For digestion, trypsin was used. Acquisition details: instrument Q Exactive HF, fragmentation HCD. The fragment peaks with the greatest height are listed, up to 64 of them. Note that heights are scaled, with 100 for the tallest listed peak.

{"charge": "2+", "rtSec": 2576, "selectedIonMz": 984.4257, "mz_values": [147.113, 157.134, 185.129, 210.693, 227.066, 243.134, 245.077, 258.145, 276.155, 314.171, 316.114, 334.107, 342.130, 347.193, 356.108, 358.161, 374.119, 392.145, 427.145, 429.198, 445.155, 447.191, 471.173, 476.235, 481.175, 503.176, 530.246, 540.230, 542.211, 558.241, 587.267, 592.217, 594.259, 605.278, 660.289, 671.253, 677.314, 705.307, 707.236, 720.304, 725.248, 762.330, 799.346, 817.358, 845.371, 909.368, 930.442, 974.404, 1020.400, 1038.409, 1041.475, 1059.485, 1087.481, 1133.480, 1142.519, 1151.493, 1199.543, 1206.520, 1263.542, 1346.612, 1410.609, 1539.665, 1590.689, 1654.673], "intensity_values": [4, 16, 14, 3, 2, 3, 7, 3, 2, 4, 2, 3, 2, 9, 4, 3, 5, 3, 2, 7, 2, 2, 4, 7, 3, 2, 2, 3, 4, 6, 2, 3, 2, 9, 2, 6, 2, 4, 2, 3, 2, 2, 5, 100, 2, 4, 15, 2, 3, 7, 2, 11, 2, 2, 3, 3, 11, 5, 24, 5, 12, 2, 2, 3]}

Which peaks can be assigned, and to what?
y1 +K	147.113
y2 +E	276.155
y3 +A	347.193
y4 +E	476.235
y5 +E	605.278
y6 +D	720.304
y7 +P	817.358
y8 +I	930.442
y9 +E	1059.485
y9^2	530.246
y10 +M[Oxidation]	1206.520
y11 +G	1263.542
y12 +F	1410.609
y13 +E	1539.665
y14 +D	1654.673
b2 +AL	185.129
b3 +E	314.171
b4 +D	429.198
b5 +E	558.241
b6 +F	705.307
b7 +G	762.330
b8 +M[Oxidation]	909.368
b9 +E	1038.409
b10 +I	1151.493
y2-18	258.145
y5-18	587.267
y7-18	799.346
y9-18	1041.475
y10-64	1142.519
y11-64	1199.543
y12-64	1346.612
y14-64	1590.689
b5-18	540.230
b8-64	845.371
b9-64	974.404
b9-18	1020.400
b10-18	1133.480
a2	157.134
a6	677.314
internal ED-18	227.066
internal LE	243.134
internal ED	245.077
internal GM[Oxidation]E	334.107
internal PDE	342.130
internal EDE-18	356.108
internal LED	358.161
internal EDE	374.119
internal DEF	392.145
internal DEEA	445.155
internal GM[Oxidation]EI	447.191
internal PDEE	471.173
internal EFGM[Oxidation]	481.175
internal PDEEA	542.211
internal PDEEAE	671.253

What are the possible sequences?
ALEDEFGM[Oxidation]EIPDEEAEK, probability 99%

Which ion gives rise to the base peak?
m/z: 817.358 | Ion: y7 | Description: the last 7 residues (PDEEAEK), charge 1+

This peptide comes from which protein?
Acyl carrier protein (acpP, Q0K8M2), residues 46 to 62.